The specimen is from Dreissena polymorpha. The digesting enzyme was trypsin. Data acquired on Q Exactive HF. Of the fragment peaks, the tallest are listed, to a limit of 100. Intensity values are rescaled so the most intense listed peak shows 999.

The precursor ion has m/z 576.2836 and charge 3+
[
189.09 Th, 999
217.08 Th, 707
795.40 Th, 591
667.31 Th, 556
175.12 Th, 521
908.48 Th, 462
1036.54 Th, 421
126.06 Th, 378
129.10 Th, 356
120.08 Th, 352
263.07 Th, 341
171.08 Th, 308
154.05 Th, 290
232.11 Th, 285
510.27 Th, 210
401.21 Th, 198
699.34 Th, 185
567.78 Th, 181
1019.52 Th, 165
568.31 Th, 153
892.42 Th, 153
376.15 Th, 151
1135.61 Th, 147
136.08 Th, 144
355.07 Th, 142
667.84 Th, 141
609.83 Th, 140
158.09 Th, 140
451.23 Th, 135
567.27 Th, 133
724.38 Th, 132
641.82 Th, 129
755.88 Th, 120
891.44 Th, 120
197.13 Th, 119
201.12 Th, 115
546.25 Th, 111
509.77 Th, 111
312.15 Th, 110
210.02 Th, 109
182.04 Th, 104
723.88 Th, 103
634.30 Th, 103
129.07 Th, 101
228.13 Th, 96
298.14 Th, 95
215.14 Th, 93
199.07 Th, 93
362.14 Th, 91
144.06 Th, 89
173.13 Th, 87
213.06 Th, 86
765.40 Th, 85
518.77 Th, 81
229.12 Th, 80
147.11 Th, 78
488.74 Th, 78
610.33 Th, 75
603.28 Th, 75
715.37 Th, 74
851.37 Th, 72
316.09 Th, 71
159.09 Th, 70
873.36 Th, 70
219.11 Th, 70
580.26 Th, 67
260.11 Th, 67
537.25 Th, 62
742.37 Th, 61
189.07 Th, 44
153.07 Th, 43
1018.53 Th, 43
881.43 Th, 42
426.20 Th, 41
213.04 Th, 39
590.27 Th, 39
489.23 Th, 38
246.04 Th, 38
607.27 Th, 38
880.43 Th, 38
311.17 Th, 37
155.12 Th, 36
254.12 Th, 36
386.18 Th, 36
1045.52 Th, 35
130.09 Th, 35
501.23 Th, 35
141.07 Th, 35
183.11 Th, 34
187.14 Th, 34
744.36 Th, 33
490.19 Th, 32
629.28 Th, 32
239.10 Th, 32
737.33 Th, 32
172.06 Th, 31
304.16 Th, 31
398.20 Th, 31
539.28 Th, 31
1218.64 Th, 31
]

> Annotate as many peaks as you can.
189.09 a2
217.08 b2
795.40 y6
667.31 y5
175.12 y1
908.48 y7
1036.54 y8
120.08 immonium F
263.07 DM(ox) internal
699.34 y11^2
1019.52 y8-17
568.31 y9^2
376.15 IDM(ox) internal
1135.61 y9
158.09 y1-17
451.23 y3
724.38 y12-64^2 isotope
641.82 y10^2
755.88 y12^2
201.12 ID-28 internal
509.77 y8-18^2
312.15 b3-18
723.88 y12-64^2
228.13 VQ internal
199.07 b2-18
362.14 DM(ox)V internal
229.12 ID internal
1018.53 y8-18
304.16 y2
398.20 y6^2
1218.64 y10-64

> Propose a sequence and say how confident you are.
SEIDM(ox)VQIKSEFER
Reliability: high
Looks chimeric with: NRDWGIFSR (2+), giving b3 386.18, b5 629.28, b6 742.37, y6 765.40, y7 880.43